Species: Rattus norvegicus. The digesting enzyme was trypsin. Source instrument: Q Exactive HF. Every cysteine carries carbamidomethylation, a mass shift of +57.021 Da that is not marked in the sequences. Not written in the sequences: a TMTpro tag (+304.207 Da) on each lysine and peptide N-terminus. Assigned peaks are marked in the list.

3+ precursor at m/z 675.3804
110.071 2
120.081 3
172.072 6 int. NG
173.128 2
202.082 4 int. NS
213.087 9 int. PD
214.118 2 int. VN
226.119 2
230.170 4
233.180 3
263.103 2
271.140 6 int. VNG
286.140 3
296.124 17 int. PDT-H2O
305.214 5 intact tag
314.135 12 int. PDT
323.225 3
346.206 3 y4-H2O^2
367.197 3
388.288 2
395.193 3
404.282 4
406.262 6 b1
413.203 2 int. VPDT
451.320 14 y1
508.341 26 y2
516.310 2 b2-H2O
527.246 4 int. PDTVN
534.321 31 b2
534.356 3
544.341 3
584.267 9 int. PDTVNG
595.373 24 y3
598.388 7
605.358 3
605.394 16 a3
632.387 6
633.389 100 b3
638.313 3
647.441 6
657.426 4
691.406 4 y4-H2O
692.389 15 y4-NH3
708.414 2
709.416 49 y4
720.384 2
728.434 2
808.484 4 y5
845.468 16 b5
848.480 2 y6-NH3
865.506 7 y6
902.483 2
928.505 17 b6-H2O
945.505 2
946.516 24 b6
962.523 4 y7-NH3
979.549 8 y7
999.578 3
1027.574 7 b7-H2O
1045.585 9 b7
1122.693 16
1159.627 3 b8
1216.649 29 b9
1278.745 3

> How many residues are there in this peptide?
Peptide length = 14 residues.

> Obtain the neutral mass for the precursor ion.
Take the m/z, subtract 1.00728, multiply what remains by 3, and you get 2023.119 Da.

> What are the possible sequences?
TQVPDTVNGVNSGK
Confidence: confident, 99%
Close rivals: none

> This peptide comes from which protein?
Ras-related protein Rab-27B (Rab27b, Q99P74), residues 192 to 205.

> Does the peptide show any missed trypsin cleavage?
Zero.